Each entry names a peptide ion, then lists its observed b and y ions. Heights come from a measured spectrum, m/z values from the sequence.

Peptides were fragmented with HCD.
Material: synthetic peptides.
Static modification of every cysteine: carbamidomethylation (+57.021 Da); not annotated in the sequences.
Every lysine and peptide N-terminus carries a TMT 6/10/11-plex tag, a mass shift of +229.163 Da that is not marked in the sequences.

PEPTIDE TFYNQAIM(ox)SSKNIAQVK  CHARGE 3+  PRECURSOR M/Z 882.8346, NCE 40
- 331.218 (72) [b1]
- 376.276 (100) [y1]
- 475.344 (44) [y2]
- 478.286 (62) [b2]
- 603.403 (34) [y3]
- 629.916 (19) [y7^2]
- 641.350 (45) [b3]
- 673.432 (26) [y8^2]
- 674.440 (52) [y4]
- 716.948 (12) [y9^2]
- 755.393 (48) [b4]
- 787.524 (16) [y5]
- 883.451 (57) [b5]
- 901.567 (16) [y6]
- 954.488 (59) [b6]
- 1067.572 (21) [b7]

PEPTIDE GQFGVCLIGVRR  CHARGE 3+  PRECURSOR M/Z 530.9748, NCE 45
- 175.119 (67) [y1]
- 244.159 (3) [y4^2]
- 287.192 (16) [b1]
- 300.701 (3) [y5^2]
- 357.243 (2) [y6^2]
- 415.250 (85) [b2]
- 430.288 (1) [y3]
- 437.258 (3) [y7^2]
- 487.310 (12) [y4]
- 515.303 (3) [y9^2]
- 562.319 (29) [b3]
- 588.837 (2) [y10^2]
- 600.394 (8) [y5]
- 619.340 (100) [b4]
- 713.478 (3) [y6]
- 718.409 (36) [b5]
- 873.509 (8) [y7]
- 878.439 (13) [b6]
- 991.523 (2) [b7]
- 1029.599 (2) [y9]

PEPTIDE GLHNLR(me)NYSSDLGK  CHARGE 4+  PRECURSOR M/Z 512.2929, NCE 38
- 217.152 (1) [y2^2]
- 269.171 (6) [b3^2]
- 273.694 (2) [y3^2]
- 287.192 (4) [b1]
- 326.192 (8) [b4^2]
- 350.212 (4) [b7^3]
- 376.276 (17) [y1]
- 382.734 (1) [b5^2]
- 400.276 (13) [b2]
- 404.566 (6) [b8^3]
- 428.237 (3) [y9^3]
- 433.297 (100) [y2]
- 433.577 (4) [b9^3]
- 462.588 (2) [b10^3]
- 467.793 (1) [b6^2]
- 500.930 (5) [b11^3]
- 524.814 (8) [b7^2]
- 537.335 (3) [b3]
- 546.381 (11) [y3]
- 556.793 (1) [y8^2]
- 606.346 (7) [b8^2]
- 641.851 (2) [y9^2]
- 649.862 (7) [b9^2]
- 651.378 (2) [b4]
- 661.408 (4) [y4]
- 693.378 (5) [b10^2]
- 698.393 (2) [y10^2]
- 748.440 (2) [y5]
- 750.891 (62) [b11^2]
- 755.415 (2) [y11^2]

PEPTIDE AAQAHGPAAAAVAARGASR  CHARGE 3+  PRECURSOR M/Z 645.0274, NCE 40
- 175.119 (42) [y1]
- 262.151 (5) [y2]
- 301.207 (27) [b1]
- 354.703 (37) [b5^2]
- 372.244 (28) [b2]
- 383.214 (75) [b6^2]
- 390.210 (20) [y4]
- 429.749 (3) [y9^2]
- 431.740 (17) [b7^2]
- 467.259 (39) [b8^2]
- 500.303 (80) [b3]
- 502.777 (28) [b9^2]
- 538.296 (30) [b10^2]
- 571.340 (100) [b4]
- 573.815 (16) [b11^2]
- 584.831 (23) [y13^2]
- 613.342 (56) [y14^2]
- 617.348 (4) [y6]
- 623.349 (12) [b12^2]
- 681.871 (28) [y15^2]
- 688.385 (9) [y7]
- 708.399 (29) [b5]
- 717.390 (22) [y16^2]
- 765.421 (16) [b6]
- 772.436 (5) [b15^2]
- 781.419 (6) [y17^2]
- 787.453 (8) [y8]
- 816.938 (15) [y18^2]
- 836.466 (5) [b17^2]
- 858.490 (9) [y9]
- 929.528 (11) [y10]
- 1071.602 (6) [y12]
- 1168.655 (10) [y13]
- 1225.676 (16) [y14]

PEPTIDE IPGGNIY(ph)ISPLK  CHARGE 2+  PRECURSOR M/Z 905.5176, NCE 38
- 343.254 (100) [b1]
- 376.276 (40) [y1]
- 440.307 (2) [b2]
- 489.360 (5) [y2]
- 497.328 (3) [b3]
- 554.350 (3) [b4]
- 586.413 (52) [y3]
- 668.393 (7) [b5]
- 673.445 (40) [y4]
- 734.394 (8) [y11^2]
- 781.477 (5) [b6]
- 786.529 (12) [y5]
- 1024.507 (4) [b7]
- 1029.558 (8) [y6]
- 1137.591 (2) [b8]
- 1142.642 (3) [y7]
- 1313.707 (2) [y9]
- 1467.781 (14) [y11]

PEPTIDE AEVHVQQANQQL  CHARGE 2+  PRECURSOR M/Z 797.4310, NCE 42
- 132.102 (3) [y1]
- 260.160 (2) [y2]
- 301.207 (7) [b1]
- 430.250 (59) [b2]
- 447.256 (44) [b6^2]
- 502.262 (1) [y4]
- 511.285 (31) [b7^2]
- 529.318 (97) [b3]
- 546.804 (11) [b8^2]
- 603.825 (8) [b9^2]
- 666.377 (100) [b4]
- 667.854 (2) [b10^2]
- 765.446 (31) [b5]
- 893.504 (13) [b6]
- 1021.563 (5) [b7]
- 1092.600 (2) [b8]
- 1206.643 (2) [b9]

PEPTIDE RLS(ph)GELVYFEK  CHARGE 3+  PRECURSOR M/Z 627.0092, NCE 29
- 193.639 (2) [b1^2]
- 250.181 (3) [b2^2]
- 326.697 (6) [y3^2]
- 333.681 (7) [b3^2]
- 376.276 (40) [y1]
- 408.229 (6) [y4^2]
- 426.713 (68) [b5^2]
- 483.255 (70) [b6^2]
- 505.318 (41) [y2]
- 514.305 (3) [y6^2]
- 532.789 (100) [b7^2]
- 614.320 (44) [b8^2]
- 652.387 (70) [y3]
- 687.855 (11) [b9^2]
- 752.376 (5) [b10^2]
- 815.450 (72) [y4]
- 914.518 (26) [y5]
- 965.502 (4) [b6]
- 1027.603 (9) [y6]
- 1064.570 (6) [b7]
- 1213.667 (4) [y8]

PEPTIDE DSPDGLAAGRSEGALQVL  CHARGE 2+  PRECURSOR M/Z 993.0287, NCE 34
- 132.102 (7) [y1]
- 231.170 (6) [y2]
- 345.197 (100) [b1]
- 359.229 (2) [y3]
- 432.229 (40) [b2]
- 529.282 (1) [b3]
- 585.309 (8) [b10^2]
- 628.825 (4) [b11^2]
- 644.309 (70) [b4]
- 693.347 (14) [b12^2]
- 701.330 (12) [b5]
- 721.857 (4) [b13^2]
- 757.376 (13) [b14^2]
- 813.918 (17) [b15^2]
- 814.414 (27) [b6]
- 877.947 (54) [b16^2]
- 885.452 (16) [b7]
- 927.481 (16) [b17^2]
- 956.489 (12) [b8]
- 972.547 (1) [y9]
- 1013.510 (5) [b9]
- 1029.569 (4) [y10]
- 1100.606 (5) [y11]
- 1171.643 (8) [y12]
- 1284.727 (1) [y13]
- 1341.749 (43) [y14]
- 1456.775 (2) [y15]
- 1513.744 (1) [b14]
- 1553.828 (11) [y16]
- 1626.828 (1) [b15]
- 1640.860 (16) [y17]

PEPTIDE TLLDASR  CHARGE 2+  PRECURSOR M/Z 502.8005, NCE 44
- 175.119 (68) [y1]
- 262.151 (8) [y2]
- 331.218 (39) [b1]
- 333.188 (100) [y3]
- 444.302 (51) [b2]
- 448.215 (9) [y4]
- 557.386 (22) [b3]
- 561.299 (8) [y5]
- 672.413 (91) [b4]
- 674.383 (9) [y6]
- 743.450 (9) [b5]